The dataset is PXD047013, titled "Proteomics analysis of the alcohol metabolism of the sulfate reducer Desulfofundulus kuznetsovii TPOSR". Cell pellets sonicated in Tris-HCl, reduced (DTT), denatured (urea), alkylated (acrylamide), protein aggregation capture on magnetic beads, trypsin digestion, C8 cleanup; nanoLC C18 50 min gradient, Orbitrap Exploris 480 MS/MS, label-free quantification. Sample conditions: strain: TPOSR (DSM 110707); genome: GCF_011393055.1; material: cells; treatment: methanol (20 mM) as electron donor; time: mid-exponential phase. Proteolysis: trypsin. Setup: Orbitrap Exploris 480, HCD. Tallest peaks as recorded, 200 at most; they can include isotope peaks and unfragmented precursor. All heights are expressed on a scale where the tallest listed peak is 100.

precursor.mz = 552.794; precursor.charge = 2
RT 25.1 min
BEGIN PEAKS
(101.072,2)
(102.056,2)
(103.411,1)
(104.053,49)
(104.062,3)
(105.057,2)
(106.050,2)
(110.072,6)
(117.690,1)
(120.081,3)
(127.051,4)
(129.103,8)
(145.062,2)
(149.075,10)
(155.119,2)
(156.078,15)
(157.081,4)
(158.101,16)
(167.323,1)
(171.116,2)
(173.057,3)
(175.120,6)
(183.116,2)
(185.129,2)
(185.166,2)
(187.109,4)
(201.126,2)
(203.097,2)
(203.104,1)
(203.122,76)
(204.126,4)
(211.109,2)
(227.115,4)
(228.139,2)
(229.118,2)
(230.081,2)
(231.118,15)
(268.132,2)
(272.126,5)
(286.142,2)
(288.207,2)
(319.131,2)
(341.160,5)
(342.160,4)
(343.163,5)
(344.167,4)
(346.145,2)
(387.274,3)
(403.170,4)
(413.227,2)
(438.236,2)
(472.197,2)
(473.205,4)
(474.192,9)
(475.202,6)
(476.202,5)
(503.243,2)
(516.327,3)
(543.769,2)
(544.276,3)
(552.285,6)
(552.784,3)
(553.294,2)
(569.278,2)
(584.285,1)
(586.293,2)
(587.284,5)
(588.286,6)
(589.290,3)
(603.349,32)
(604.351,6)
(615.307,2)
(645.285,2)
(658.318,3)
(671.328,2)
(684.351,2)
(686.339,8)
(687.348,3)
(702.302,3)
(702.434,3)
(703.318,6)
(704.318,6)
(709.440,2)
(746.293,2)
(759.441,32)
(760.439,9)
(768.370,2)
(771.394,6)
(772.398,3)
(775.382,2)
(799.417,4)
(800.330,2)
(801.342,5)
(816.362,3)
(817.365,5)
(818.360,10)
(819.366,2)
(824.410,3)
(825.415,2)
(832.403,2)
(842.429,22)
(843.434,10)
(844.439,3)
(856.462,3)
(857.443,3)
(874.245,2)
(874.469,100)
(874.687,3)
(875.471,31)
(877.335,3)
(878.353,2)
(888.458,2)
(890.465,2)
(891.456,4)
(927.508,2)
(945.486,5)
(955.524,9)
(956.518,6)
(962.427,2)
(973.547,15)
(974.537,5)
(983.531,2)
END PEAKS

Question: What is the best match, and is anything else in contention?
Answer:
1. MVDGVSEVLR (confidence 0.99)

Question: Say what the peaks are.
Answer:
102.056  immonium E
104.053  immonium M
105.057  immonium M M+1
145.062  internal DG-CO
173.057  internal DG
175.120  y1+
187.109  internal VS
201.126  internal EV-CO
203.122  a2+
204.126  a2+ M+1
211.109  internal EV-H2O
229.118  internal EV
231.118  b2+
272.126  internal VDG
288.207  y2+
346.145  b3+
387.274  y3+
403.170  b4+
544.276  parent-NH3++
603.349  y5+
604.351  y5+ M+1
759.441  y7+
760.439  y7+ M+1
856.462  y8-H2O+
857.443  y8-NH3+
874.469  y8+
875.471  y8+ M+1
955.524  y9-H2O+
973.547  y9+

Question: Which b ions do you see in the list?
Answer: b2, b3 and b4.

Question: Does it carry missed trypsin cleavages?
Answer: No missed sites.